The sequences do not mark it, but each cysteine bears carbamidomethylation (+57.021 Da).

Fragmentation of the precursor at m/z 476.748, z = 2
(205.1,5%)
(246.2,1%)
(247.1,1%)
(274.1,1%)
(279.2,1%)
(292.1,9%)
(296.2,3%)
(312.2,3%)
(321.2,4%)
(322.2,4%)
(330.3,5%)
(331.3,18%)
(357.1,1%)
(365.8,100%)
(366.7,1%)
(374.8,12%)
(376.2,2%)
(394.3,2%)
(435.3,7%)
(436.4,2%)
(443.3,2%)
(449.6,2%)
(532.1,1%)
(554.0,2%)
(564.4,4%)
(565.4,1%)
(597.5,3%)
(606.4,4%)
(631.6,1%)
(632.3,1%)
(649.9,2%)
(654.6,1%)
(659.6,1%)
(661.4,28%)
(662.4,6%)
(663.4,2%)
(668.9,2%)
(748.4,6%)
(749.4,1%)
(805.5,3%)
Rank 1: FGSPELFR 99%
Monoisotopic mass: 951.4814 Da; Explained intensity: 81%; Backbone bonds with an ion: 6 of 7; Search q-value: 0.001; Taxon: Mesomycoplasma hyopneumoniae; Neutral mass: 951.481 Da; Order taken from the database: F7-R8
Peak labels:
322.2,y2
435.3,y3
564.4,y4
661.4,y5
331.3,y5++
748.4,y6
374.8,y6++
805.5,y7
205.1,b2
292.1,b3
365.8,y6-H2O++
436.4,y3 isotope
565.4,y4 isotope
662.4,y5 isotope
749.4,y6 isotope

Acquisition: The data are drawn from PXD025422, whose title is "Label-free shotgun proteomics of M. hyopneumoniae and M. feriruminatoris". The study covers Mesomycoplasma hyopneumoniae 232 and Mycoplasma feriruminatoris. Experimental condition: strain: 232; material: cells; medium: Hayflick medium without glucose with 0.5% sodium pyruvate; time: 48 h growth. The digest was prepared with trypsin. Spectra were recorded on LTQ Orbitrap Velos using CID fragmentation. Fragments were measured at unit resolution, so match them within 0.5 m/z.